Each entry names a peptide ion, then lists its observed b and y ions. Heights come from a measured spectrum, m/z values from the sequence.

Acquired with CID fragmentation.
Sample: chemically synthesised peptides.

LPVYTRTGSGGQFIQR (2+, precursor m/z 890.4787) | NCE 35
303.178 93 y2
310.213 66 b3
416.262 71 y3
473.276 69 b4
475.246 20 y9²⁺
488.267 14 b9²⁺
545.288 40 b11²⁺
563.330 134 y4
574.324 69 b5
603.821 76 y11²⁺
609.317 143 b12²⁺
654.344 125 y12²⁺
682.852 176 b13²⁺
691.389 100 y5
730.425 380 b6
735.876 322 y13²⁺
739.394 50 b14²⁺
748.410 256 y6
785.410 255 y14²⁺
803.423 216 b15²⁺
805.432 307 y7
831.472 138 b7
833.937 202 y15²⁺
892.464 21 y8
949.485 686 y9
975.526 110 b9
1032.547 251 b10
1050.533 999 y10
1089.569 100 b11
1206.634 53 y11
1217.627 243 b12
1307.682 23 y12
1364.696 259 b13
1470.745 32 y13
1477.780 289 b14
1569.813 10 y14
1605.838 515 b15
1666.866 2 y15

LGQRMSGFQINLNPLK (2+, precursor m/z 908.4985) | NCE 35
260.197 8 y2
299.171 5 b3
357.250 344 y3
439.221 20 b8²⁺
455.272 81 b4
470.285 9 y8²⁺
471.293 118 y4
503.250 50 b9²⁺
572.330 6 y10²⁺
584.377 54 y5
586.313 47 b5
616.814 58 b11²⁺
673.345 194 b6
673.356 194 b12²⁺
681.366 48 y12²⁺
698.420 184 y6
730.366 184 b7
730.377 184 b13²⁺
759.417 37 y13²⁺
778.904 98 b14²⁺
811.504 114 y7
823.446 82 y14²⁺
835.446 112 b15²⁺
851.956 41 y15²⁺
877.435 214 b8
939.562 63 y8
1005.493 247 b9
1086.631 40 y9
1118.578 359 b10
1143.652 74 y10
1230.684 71 y11
1232.620 190 b11
1345.704 364 b12
1361.725 87 y12
1459.747 999 b13
1517.826 4 y13
1556.800 5 b14
1645.884 2 y14
1669.884 72 b15

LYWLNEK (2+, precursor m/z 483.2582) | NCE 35
147.113 2 y1
252.145 1 y4²⁺
276.155 8 y2
277.155 225 b2
345.184 13 y5²⁺
390.198 71 y3
426.716 86 y6²⁺
463.234 68 b3
503.282 107 y4
576.318 31 b4
689.362 999 y5
690.361 262 b5
819.404 7 b6
852.425 60 y6

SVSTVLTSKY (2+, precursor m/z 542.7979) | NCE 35
182.081 246 y1
187.108 51 b2
274.140 8 b3
306.174 1 y5²⁺
310.176 26 y2
355.708 1 y6²⁺
375.187 11 b4
397.208 49 y3
406.232 1 y7²⁺
452.261 403 b9²⁺
474.256 104 b5
498.256 72 y4
499.282 12 y9²⁺
587.340 138 b6
611.340 138 y5
688.388 56 b7
710.408 27 y6
775.420 68 b8
811.456 20 y7
898.488 192 y8
903.515 999 b9

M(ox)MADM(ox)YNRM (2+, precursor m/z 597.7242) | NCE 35
279.083 342 b2
292.136 6 y4²⁺
306.159 221 y2
350.120 239 b3
365.654 18 y5²⁺
420.202 217 y3
423.168 112 y6²⁺
458.686 105 y7²⁺
465.147 211 b4
523.199 999 b8²⁺
524.206 164 y8²⁺
583.266 338 y4
612.183 57 b5
730.301 301 y5
775.246 95 b6
845.328 664 y6
889.289 90 b7
916.365 783 y7
1045.390 18 b8
1047.406 65 y8

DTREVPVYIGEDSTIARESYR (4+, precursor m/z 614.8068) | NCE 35
175.119 4 y1
187.095 3 b3²⁺
213.111 2 y3²⁺
217.082 5 b2
237.458 1 y5³⁺
261.137 3 y6³⁺
301.151 5 b5²⁺
338.182 3 y2
349.677 44 b6²⁺
355.683 7 y5²⁺
361.524 3 y9³⁺
373.183 4 b3
391.201 11 y6²⁺
399.867 57 y10³⁺
425.214 8 y3
442.881 7 y11³⁺
447.743 12 y7²⁺
480.743 205 b8²⁺
498.267 19 y8²⁺
502.226 23 b4
537.285 208 b9²⁺
541.783 45 y9²⁺
553.937 212 y14³⁺
554.257 212 y4
565.796 85 b10²⁺
586.960 104 y15³⁺
599.297 105 y10²⁺
601.294 85 b5
619.311 10 y16³⁺
630.317 28 b11²⁺
634.990 14 b17³⁺
652.334 9 y17³⁺
663.818 118 y11²⁺
687.830 25 b12²⁺
692.329 999 y12²⁺
695.348 31 y18³⁺
698.347 19 b6
710.358 11 y5
731.346 19 b13²⁺
747.382 11 y19³⁺
748.871 224 y13²⁺
761.369 19 b20³⁺
781.064 13 y20³⁺
781.395 8 y6
781.870 8 b14²⁺
797.415 85 b7
830.402 201 y14²⁺
838.412 9 b15²⁺
879.936 15 y15²⁺
894.479 4 y7
928.463 16 y16²⁺
960.479 105 b8
995.527 2 y8
1016.503 1 b18²⁺
1042.518 2 y18²⁺
1073.563 4 b9
1082.559 5 y9
1120.569 1 y19²⁺
1130.584 1 b10
1141.550 1 b20²⁺
1197.586 1 y10
1383.650 1 y12
1461.686 1 b13

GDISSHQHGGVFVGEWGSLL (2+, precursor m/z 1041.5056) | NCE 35
332.218 1 y3
373.172 24 b4
389.239 5 y4
460.204 8 b5
488.715 8 b10²⁺
538.249 30 b11²⁺
575.319 127 y5
597.263 49 b6
611.784 18 b12²⁺
679.349 20 y13²⁺
689.829 29 b14²⁺
704.361 50 y6
725.321 104 b7
743.378 49 y14²⁺
754.350 258 b15²⁺
761.383 127 y7
811.907 69 y15²⁺
847.390 446 b16²⁺
855.423 69 y16²⁺
860.451 118 y8
862.380 188 b8
875.900 205 b17²⁺
898.939 60 y17²⁺
919.402 518 b9
919.416 518 b18²⁺
976.423 999 b10
1007.520 147 y9
1012.995 33 y19²⁺
1075.492 304 b11
1106.588 13 y10
1163.609 12 y11
1220.631 54 y12
1222.560 242 b12
1321.628 580 b13
1357.690 42 y13
1378.650 65 b14
1485.749 28 y14
1507.692 208 b15
1693.772 22 b16
1709.839 15 y16
1837.825 1 b18

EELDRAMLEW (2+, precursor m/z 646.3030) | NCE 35
205.097 487 y1
259.092 51 b2
334.140 256 y2
372.177 30 b3
403.205 11 y6²⁺
423.195 44 b7²⁺
447.224 339 y3
460.718 3 y7²⁺
479.737 37 b8²⁺
487.203 69 b4
517.260 54 y8²⁺
544.258 418 b9²⁺
578.264 119 y4
714.342 76 b6
805.403 62 y6
845.382 443 b7
920.429 120 y7
958.466 640 b8
1033.514 101 y8
1087.509 999 b9
1162.556 3 y9

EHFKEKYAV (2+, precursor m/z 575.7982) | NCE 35
189.123 78 y2
267.109 93 b2
305.166 11 y5²⁺
336.161 47 b5²⁺
352.187 105 y3
369.213 15 y6²⁺
414.177 245 b3
442.747 119 y7²⁺
480.282 259 y4
481.740 536 b7²⁺
511.277 491 y8²⁺
517.259 999 b8²⁺
542.272 40 b4
609.324 44 y5
737.419 209 y6
884.488 364 y7
962.473 19 b7
1033.510 15 b8

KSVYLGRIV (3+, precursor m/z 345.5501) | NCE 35
118.086 9 y1
158.105 8 b3²⁺
194.139 1 y3²⁺
216.134 12 b2
222.650 78 y4²⁺
231.170 14 y2
239.637 36 b4²⁺
279.192 203 y5²⁺
296.179 190 b5²⁺
315.203 111 b3
324.689 35 b6²⁺
360.724 66 y6²⁺
387.271 23 y3
402.740 17 b7²⁺
410.258 4 y7²⁺
444.293 999 y4
453.774 10 y8²⁺
459.282 65 b8²⁺
478.266 799 b4
557.377 128 y5
591.350 45 b5
648.372 1 b6
720.440 1 y6